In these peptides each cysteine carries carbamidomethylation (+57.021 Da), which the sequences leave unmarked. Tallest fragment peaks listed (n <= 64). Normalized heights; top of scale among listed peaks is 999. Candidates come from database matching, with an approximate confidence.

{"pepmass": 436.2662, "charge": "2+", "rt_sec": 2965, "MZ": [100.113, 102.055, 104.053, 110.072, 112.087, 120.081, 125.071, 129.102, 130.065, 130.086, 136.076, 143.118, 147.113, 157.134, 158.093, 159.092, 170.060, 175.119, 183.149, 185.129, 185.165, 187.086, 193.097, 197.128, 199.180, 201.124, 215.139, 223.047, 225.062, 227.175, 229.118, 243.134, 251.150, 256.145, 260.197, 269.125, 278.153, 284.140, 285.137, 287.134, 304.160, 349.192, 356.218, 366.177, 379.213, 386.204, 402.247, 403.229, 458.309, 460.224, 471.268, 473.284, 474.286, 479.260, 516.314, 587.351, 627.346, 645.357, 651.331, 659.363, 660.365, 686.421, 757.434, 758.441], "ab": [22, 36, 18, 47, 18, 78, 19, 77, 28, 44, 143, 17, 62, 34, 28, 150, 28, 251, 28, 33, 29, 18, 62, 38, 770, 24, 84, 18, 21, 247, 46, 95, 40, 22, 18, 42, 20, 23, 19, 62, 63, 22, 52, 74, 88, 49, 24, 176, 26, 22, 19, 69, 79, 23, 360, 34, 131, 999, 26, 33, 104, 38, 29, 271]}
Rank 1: LLEIVER, high
Modifications: none
Monoisotopic mass: 870.5175 Da
Intensity explained: 66%
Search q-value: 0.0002
Source protein: Twinfilin-1 (TWF1, Q12792)
Location: 279-285
Explained peaks:
imm. E: 102.055
imm. R-NH3: 112.087
y1-NH3: 158.093
y1: 175.119
a2: 199.180
internal VE-CO: 201.124
internal LE-CO: 215.139
b2: 227.175
internal VE: 229.118
internal LE: 243.134
y2-NH3: 287.134
y2: 304.160
b3: 356.218
y3-NH3: 386.204
y3: 403.229
y4: 516.314
y5-H2O: 627.346
y5: 645.357
y6: 758.441

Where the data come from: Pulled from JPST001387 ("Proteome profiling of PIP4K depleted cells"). The origin of the sample is Homo sapiens. Conditions of this sample: strain: U2OS; material: cells. The proteins were cleaved with trypsin. The data come from Q Exactive.